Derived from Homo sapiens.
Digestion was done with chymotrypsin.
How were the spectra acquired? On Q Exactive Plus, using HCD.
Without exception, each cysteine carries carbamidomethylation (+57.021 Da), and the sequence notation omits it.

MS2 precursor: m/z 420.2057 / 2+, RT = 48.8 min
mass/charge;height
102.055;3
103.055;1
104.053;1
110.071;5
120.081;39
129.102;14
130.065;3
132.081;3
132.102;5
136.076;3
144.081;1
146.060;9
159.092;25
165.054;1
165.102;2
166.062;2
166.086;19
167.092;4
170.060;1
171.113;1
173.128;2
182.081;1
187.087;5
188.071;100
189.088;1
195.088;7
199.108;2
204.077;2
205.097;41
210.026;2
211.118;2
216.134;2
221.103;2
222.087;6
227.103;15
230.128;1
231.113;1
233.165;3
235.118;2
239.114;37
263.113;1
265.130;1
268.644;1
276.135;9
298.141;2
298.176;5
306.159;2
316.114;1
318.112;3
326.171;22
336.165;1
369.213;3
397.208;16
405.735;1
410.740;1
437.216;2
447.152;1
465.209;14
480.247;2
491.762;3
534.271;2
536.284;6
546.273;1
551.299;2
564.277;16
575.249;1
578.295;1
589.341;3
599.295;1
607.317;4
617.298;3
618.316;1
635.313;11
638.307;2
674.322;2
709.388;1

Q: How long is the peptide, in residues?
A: The peptide is 7 residues long.

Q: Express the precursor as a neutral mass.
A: Mass (neutral) 838.397 Da, computed as (m/z − 1.00728) × 2.

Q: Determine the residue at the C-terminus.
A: It is tryptophan (W).

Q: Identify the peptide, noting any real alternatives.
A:
1. THPEVAW (secure)

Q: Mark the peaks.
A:
205.097,y1
276.135,y2
239.114,b2
336.165,b3
465.209,b4
564.277,b5
635.313,b6
187.087,y1-H2O
221.103,b2-H2O
617.298,b6-H2O
211.118,a2
437.216,a4
536.284,a5
607.317,a6
326.171,internal-PEV
397.208,internal-PEVA
102.055,E immonium
110.071,H immonium
159.092,W immonium

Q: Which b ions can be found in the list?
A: b2, b3, b4, b5 and b6.

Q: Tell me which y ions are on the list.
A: y1 and y2.